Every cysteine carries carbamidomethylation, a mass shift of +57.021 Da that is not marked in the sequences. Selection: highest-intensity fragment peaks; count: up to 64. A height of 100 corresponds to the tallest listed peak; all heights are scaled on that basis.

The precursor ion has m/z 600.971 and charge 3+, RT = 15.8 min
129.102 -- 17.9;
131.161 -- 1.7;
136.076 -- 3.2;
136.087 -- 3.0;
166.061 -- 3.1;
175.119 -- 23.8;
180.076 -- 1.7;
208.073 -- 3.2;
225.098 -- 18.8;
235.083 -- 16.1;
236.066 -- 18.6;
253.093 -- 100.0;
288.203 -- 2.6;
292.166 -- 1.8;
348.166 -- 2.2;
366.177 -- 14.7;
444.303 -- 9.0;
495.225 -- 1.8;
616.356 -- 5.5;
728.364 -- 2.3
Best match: DHIEGNYKVEGDLRR
Confidence: 90%
Matched intensity: 79%
Residues whose order the peaks leave open: D1-H2, G5-E10, G11-D12, L13-R14
Peaks accounted for:
129.102 -- 17.9 (unassigned);
131.161 -- 1.7 (unassigned);
136.076 -- 3.2 (immonium Y);
136.087 -- 3.0 (unassigned);
166.061 -- 3.1 (unassigned);
175.119 -- 23.8 (y(1));
180.076 -- 1.7 (unassigned);
208.073 -- 3.2 (unassigned);
225.098 -- 18.8 (a(2));
235.083 -- 16.1 (b(2)-H2O);
236.066 -- 18.6 (unassigned);
253.093 -- 100.0 (b(2));
288.203 -- 2.6 (unassigned);
292.166 -- 1.8 (internal YK);
348.166 -- 2.2 (b(3)-H2O);
366.177 -- 14.7 (b(3));
444.303 -- 9.0 (y(3));
495.225 -- 1.8 (b(4));
616.356 -- 5.5 (y(5));
728.364 -- 2.3 (y(6)-NH3)

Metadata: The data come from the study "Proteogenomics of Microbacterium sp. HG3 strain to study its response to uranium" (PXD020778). Organism(s): Microbacterium sp. Proteolysis: trypsin. Tandem mass spectra were obtained on Q Exactive HF.